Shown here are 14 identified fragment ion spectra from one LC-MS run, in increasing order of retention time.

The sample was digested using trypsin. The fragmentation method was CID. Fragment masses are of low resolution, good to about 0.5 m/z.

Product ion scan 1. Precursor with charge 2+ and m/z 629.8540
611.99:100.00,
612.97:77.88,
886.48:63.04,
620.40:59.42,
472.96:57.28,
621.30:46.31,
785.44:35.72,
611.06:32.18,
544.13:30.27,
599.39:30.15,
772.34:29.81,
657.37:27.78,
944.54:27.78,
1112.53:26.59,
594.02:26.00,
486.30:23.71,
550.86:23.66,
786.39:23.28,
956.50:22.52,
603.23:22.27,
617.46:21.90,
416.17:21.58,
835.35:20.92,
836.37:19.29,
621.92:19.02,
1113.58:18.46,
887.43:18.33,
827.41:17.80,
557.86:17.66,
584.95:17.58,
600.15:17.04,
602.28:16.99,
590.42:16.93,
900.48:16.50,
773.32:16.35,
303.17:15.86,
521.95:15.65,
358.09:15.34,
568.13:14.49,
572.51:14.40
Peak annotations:
  303.17 y3
  416.17 y4
  544.13 y5
  657.37 y6
  785.44 y7
  886.48 y8
  550.86 y10^2+
  602.28 b6
  956.50 b9
  1112.53 b11
  620.40 prec-18^2+
  786.39 y7 M+1
  887.43 y8 M+1
  1113.58 b11 M+1
Match: SADVTQLQIGVK
Estimated probability: 99%
Precursor mass error: +0.5 ppm

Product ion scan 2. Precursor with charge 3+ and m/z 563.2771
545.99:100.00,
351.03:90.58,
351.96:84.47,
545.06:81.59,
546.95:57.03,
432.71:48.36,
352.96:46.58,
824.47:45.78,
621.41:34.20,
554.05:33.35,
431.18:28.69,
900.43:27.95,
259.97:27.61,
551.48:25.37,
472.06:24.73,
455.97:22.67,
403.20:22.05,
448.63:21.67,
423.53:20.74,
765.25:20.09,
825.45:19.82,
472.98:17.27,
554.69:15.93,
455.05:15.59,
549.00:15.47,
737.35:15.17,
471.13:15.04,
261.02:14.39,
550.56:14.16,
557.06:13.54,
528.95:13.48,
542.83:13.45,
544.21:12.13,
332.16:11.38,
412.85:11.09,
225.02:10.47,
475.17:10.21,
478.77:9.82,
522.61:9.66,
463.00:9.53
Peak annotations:
  475.17 y4
  737.35 y6
  824.47 y7
  412.85 y7^2+
  765.25 b6
  432.71 b7^2+
  403.20 b3-18
  825.45 y7 M+1
Match: YQEENTVSYVTLNK
Estimated probability: 90%
Precursor mass error: -0.4 ppm

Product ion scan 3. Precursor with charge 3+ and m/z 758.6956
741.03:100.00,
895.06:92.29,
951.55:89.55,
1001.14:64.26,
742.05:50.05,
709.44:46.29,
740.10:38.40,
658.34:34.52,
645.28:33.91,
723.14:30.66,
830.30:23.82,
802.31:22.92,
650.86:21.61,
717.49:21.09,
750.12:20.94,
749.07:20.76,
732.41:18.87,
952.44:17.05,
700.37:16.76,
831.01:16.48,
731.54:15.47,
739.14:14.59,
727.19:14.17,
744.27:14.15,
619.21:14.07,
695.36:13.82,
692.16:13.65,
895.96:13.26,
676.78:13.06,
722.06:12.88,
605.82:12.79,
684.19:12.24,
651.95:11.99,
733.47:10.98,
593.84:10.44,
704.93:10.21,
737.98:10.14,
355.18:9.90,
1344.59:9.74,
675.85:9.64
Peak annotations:
  802.31 y7
  645.28 y11^2+
  709.44 y12^2+
  830.30 y14^2+
  895.06 y15^2+
  951.55 y16^2+
  1001.14 y17^2+
  744.27 b7
  1344.59 b12
  700.37 y12-18^2+
  355.18 b4-18
Match: SSVVIEEIQDDEKPVDDNSR
Estimated probability: 99%
Precursor mass error: -0.4 ppm

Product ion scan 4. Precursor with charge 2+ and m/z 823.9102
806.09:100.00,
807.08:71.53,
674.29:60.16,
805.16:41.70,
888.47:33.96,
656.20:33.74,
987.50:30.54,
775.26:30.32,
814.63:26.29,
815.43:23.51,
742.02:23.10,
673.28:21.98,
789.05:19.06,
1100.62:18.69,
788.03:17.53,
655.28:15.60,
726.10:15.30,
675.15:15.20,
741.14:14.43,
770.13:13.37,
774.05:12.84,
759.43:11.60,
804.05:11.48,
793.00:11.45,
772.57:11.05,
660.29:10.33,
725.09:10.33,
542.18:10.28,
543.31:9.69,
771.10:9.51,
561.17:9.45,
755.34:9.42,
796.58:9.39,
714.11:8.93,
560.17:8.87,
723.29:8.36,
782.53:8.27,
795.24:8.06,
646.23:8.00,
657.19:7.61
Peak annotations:
  775.26 y7
  888.47 y8
  987.50 y9
  1100.62 y10
  759.43 b7
  660.29 y6 or b6
Match: TQSMVLVLDNDNAAR
Estimated probability: 90%
Precursor mass error: -2.1 ppm

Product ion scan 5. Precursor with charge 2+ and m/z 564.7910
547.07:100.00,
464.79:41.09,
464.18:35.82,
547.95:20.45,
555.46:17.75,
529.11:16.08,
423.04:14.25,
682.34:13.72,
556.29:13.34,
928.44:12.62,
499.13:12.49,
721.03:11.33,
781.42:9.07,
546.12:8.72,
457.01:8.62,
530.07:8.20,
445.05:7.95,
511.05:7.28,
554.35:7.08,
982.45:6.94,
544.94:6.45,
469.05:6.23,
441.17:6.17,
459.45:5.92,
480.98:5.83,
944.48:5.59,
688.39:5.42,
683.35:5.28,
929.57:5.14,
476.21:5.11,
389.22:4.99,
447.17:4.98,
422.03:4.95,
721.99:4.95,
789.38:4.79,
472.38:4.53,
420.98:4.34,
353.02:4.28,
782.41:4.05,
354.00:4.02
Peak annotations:
  441.17 y3
  554.35 y4
  682.34 y5
  781.42 y6
  928.44 y7
  464.79 y7^2+
  529.11 y8^2+
  447.17 b4
  688.39 b6
  982.45 b8
  683.35 y5 M+1
  782.41 y6 M+1
  929.57 y7 M+1
Match: AEFVQIFM(ox)K
Estimated probability: 99%
Precursor mass error: -0.9 ppm

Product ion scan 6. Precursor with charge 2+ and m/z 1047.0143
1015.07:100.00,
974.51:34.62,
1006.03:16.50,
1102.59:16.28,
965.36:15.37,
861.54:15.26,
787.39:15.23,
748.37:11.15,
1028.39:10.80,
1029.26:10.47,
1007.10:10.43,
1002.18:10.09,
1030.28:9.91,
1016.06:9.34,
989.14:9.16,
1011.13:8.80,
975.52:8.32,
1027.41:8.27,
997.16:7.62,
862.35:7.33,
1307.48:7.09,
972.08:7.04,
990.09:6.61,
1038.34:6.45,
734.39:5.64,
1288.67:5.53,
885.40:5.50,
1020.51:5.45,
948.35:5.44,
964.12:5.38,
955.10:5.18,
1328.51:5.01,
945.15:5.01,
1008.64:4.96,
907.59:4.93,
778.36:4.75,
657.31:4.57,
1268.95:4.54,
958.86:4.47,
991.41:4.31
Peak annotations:
  748.37 y6
  974.51 y8
  1102.59 y9
  1288.67 y11
  734.39 b6
  991.41 b9
  1328.51 b12-17
  787.39 b7-18 or y14^2+
  975.52 y8 M+1
Match: (ac)-M(ox)NTDITASVKPEYPVVDR
Estimated probability: 90%
Precursor mass error: -0.3 ppm

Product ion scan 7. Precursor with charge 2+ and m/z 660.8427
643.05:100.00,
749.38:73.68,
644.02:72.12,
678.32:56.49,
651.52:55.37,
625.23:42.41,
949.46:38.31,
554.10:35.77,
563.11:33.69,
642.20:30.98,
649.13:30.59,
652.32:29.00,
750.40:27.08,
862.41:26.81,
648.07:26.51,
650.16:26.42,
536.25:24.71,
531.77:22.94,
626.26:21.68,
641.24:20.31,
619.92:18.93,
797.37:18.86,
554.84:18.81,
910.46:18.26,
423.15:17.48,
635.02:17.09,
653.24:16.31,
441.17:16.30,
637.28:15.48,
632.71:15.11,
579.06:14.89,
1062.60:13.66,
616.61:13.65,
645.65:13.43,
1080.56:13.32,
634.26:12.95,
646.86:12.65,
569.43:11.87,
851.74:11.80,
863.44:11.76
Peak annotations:
  563.11 y4
  678.32 y5
  749.38 y6
  862.41 y7
  949.46 y8
  1062.60 y9
  531.77 y9^2+
  441.17 b4-18
  625.23 b6-18
  651.52 prec-18^2+
  626.26 b6-18 M+1
  750.40 y6 M+1
  863.44 y7 M+1
Match: EELSLADQFIR
Estimated probability: 99%
Precursor mass error: -1.0 ppm

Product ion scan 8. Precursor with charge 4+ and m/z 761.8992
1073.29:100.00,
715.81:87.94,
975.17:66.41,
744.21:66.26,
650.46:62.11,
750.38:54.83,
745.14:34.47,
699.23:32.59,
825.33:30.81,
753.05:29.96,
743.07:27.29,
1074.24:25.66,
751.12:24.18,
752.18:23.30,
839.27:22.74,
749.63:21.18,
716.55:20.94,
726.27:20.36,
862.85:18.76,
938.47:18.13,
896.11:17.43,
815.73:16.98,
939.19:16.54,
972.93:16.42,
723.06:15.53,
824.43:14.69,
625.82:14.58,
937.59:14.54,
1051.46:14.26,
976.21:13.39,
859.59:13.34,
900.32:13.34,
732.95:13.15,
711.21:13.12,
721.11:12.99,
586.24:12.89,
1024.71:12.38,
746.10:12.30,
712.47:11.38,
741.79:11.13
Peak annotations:
  699.23 y15^2+
  975.17 y20^2+
  650.46 y20^3+
  1073.29 y22^2+
  715.81 y22^3+
  900.32 b9
  825.33 b16^2+
  862.85 y18^2+ or y27^3+
  896.11 b18^2+ or y28^3+
  1024.71 y21^2+ or b21^2+
Match: (ac)-STEVAAADIPVPQVEVAADAAVDTPAAKPAK
Estimated probability: 90%
Precursor mass error: -1.2 ppm

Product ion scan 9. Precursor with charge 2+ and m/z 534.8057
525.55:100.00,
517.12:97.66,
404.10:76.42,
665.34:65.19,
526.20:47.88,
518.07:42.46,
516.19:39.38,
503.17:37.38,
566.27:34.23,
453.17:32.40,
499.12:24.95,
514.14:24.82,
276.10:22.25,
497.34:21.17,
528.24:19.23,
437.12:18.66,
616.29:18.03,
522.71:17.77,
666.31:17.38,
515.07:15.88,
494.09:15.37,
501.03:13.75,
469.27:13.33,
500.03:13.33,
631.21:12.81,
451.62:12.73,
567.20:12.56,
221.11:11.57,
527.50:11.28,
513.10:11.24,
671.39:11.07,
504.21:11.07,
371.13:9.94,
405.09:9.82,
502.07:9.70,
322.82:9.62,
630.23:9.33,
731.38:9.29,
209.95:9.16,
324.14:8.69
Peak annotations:
  276.10 y2
  404.10 y3
  503.17 y4
  616.29 y5
  731.38 y6
  453.17 b4
  566.27 b5
  665.34 b6
  525.55 prec-18^2+
  405.09 y3 M+1
  504.21 y4 M+1
  567.20 b5 M+1
  666.31 b6 M+1
Match: (pyro)-QLLDLVQTR
Estimated probability: 98%
Precursor mass error: -0.6 ppm

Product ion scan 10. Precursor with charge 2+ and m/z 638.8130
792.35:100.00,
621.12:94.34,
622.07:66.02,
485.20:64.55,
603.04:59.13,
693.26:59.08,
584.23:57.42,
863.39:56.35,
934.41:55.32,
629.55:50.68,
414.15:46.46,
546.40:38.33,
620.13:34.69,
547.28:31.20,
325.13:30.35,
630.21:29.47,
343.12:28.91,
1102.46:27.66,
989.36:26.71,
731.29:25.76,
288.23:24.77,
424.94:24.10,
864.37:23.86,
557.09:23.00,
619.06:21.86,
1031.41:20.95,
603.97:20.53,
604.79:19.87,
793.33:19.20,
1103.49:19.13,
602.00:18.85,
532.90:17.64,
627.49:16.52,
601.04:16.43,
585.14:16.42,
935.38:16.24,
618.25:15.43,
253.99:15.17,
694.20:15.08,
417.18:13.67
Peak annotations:
  288.23 y2
  417.18 y3
  693.26 y5
  792.35 y6
  863.39 y7
  934.41 y8
  343.12 b4
  414.15 b5
  485.20 b6
  584.23 b7
  731.29 b8
  989.36 b10
  1102.46 b11
  253.99 b3-18
  325.13 b4-18
  629.55 prec-18^2+
  585.14 b7 M+1
  694.20 y5 M+1
  793.33 y6 M+1
  864.37 y7 M+1
  935.38 y8 M+1
  1103.49 b11 M+1
Match: (ac)-AASAAAVM(ox)EELR
Estimated probability: 99%
Precursor mass error: -1.1 ppm

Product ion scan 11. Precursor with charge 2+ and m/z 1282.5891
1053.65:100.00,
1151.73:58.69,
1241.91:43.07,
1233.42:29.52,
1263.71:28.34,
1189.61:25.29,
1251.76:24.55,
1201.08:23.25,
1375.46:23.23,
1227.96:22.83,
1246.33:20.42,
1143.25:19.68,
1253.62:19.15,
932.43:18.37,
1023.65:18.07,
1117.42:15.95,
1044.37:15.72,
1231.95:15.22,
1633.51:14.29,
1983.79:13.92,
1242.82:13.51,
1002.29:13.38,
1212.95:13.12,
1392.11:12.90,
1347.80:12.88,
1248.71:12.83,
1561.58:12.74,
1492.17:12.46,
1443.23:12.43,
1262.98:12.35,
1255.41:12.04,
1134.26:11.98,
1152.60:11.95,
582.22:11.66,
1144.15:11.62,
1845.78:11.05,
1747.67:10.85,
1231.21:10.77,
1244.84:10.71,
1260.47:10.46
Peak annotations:
  582.22 y6
  1117.42 y11
  1246.33 y12
  1375.46 y13
  1845.78 y18
  1053.65 y20^2+
  1151.73 y22^2+
  932.43 b8
  1189.61 b11
  1002.29 y10 or b9-17
Match: DFPVPYVNSAVEEDYSAVGGGYTK
Estimated probability: 90%
Precursor mass error: -4.6 ppm

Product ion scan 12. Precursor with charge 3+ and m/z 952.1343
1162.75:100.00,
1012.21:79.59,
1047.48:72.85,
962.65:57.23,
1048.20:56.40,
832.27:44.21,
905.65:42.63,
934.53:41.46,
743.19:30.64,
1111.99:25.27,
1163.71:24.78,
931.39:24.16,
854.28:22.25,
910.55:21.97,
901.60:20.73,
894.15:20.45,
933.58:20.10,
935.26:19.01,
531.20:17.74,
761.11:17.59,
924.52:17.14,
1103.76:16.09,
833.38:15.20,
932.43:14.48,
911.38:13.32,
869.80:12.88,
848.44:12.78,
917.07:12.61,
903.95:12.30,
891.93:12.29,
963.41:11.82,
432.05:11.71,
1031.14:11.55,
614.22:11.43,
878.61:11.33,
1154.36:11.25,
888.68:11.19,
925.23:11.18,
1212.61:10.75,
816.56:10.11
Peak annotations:
  848.44 y18^2+
  905.65 y19^2+
  962.65 y20^2+
  1012.21 y21^2+
  1047.48 y22^2+
  1111.99 y23^2+
  1162.75 y24^2+
  1212.61 y25^2+
  432.05 b3
  531.20 b4
  761.11 b6
  832.27 b7
  931.39 b8
  614.22 b5-18
  743.19 b6-18
  934.53 b18-18^2+
  833.38 b7 M+1
  932.43 b8 M+1
Match: (ac)-MEEVTEAVNNLTIAEGAAATAGAEGHKK
Estimated probability: 90%
Precursor mass error: -0.1 ppm

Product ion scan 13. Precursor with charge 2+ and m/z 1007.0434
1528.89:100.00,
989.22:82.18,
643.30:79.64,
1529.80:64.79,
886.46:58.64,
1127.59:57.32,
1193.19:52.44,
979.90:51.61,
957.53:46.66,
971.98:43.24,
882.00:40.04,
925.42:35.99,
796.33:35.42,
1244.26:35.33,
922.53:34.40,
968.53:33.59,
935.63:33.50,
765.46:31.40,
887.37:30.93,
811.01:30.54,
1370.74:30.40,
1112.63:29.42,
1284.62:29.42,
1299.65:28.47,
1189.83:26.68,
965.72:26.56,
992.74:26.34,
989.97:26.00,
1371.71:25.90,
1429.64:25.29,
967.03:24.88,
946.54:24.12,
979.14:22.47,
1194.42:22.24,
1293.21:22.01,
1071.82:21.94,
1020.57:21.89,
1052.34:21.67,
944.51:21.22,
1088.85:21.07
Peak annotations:
  643.30 y6
  886.46 y9
  1112.63 y11
  1284.62 y13
  1528.89 y15
  1127.59 b10
  1299.65 b12
  1370.74 b13
  887.37 y9 M+1
  1371.71 b13 M+1
  1529.80 y15 M+1
Match: GLWQPFTALLGDAPSVNVK
Estimated probability: 90%
Precursor mass error: -0.4 ppm

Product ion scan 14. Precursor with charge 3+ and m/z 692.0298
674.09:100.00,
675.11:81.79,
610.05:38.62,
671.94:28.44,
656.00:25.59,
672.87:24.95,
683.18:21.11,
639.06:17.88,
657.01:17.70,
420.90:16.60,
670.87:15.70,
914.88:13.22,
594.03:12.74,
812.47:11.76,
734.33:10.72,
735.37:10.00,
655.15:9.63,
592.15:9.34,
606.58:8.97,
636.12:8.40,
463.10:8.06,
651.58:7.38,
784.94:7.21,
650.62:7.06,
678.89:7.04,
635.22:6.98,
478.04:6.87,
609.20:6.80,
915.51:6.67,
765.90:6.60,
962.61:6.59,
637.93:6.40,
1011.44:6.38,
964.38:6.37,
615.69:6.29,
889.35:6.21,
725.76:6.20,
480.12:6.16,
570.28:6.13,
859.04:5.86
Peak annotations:
  635.22 y5
  734.33 y6
  962.61 y8
  1011.44 b9
  670.87 b12^2+
  784.94 b14^2+
  914.88 b16^2+
  812.47 y14-18^2+
Match: LGVYTAQDYTDIVEFLVK
Estimated probability: 90%
Precursor mass error: +0.3 ppm